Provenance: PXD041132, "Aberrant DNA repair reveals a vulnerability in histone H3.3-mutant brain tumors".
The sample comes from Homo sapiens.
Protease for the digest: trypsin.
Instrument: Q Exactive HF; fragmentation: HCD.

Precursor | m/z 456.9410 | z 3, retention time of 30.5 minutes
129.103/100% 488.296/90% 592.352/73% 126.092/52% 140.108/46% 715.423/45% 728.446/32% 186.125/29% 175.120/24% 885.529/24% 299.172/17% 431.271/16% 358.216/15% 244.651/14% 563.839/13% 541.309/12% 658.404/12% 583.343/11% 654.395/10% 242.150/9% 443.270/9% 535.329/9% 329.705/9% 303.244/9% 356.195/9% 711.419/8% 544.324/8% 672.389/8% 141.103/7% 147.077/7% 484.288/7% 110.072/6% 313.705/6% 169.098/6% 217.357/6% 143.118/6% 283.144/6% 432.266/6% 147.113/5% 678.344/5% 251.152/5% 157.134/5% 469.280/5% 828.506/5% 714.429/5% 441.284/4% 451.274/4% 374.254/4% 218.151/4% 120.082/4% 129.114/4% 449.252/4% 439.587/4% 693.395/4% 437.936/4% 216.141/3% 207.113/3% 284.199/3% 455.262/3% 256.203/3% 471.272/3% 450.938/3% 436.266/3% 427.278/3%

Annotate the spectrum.
147.113 y1
218.151 y2
488.296 y4
244.651 y4++
715.423 y6
358.216 y6++
828.506 y7
563.839 y10++
129.103 y1-H2O
471.272 y4-NH3
450.938 precursor-H2O+++
299.172 internal-LNA
129.114 R immonium
451.274 precursor-H2O+++ iso1

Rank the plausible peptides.
EILNAILNRNAK (85%); else something unlisted (15%)